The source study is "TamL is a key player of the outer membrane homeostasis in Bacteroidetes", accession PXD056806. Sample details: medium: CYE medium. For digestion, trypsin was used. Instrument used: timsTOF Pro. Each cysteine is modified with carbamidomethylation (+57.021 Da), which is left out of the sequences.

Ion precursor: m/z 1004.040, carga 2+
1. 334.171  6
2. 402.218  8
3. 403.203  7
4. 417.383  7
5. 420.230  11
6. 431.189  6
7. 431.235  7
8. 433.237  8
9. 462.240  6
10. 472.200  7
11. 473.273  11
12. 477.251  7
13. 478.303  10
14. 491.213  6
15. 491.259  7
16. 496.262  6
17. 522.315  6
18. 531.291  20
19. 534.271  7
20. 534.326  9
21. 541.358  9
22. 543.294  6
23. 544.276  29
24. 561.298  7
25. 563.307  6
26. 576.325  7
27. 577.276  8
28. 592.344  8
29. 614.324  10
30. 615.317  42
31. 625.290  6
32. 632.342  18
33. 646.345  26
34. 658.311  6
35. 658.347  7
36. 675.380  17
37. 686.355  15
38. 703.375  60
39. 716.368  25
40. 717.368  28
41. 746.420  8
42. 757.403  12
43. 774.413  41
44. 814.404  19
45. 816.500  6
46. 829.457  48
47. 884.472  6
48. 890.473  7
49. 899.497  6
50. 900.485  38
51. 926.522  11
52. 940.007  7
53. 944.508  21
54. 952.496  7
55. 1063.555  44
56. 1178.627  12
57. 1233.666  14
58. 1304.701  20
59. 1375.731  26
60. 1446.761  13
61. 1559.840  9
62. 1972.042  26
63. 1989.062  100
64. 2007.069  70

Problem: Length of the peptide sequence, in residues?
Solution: Number of residues: 19.

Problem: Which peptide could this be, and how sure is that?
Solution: QVGYLAAAGLYALANNIER, confident, 99%

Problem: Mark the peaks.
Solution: 2007.07 precursor+ | 703.38 b7+ | 829.46 y7+ | 1063.56 y9+ | 615.32 b6-NH3+ | 774.41 b8+ | 900.49 y8+ | 544.28 b5-NH3+ | 1375.73 y13+ | 716.37 y6+ | 944.51 b10+ | 531.29 y4+ | 1304.70 y12+ | 814.40 b9-NH3+ | 632.34 b6+ | 675.38 a7+ | 686.36 b7-NH3+ | 1233.67 y11+ | 1446.76 y14+ | 1178.63 b12+ | 926.52 b10-H2O+ | 614.32 b6-H2O+ | 1559.84 y15+ | 746.42 a8+ | 890.47 y17++ | 940.01 y18++ | 561.30 b5+ | 431.19 b4-NH3+ | 543.29 b5-H2O+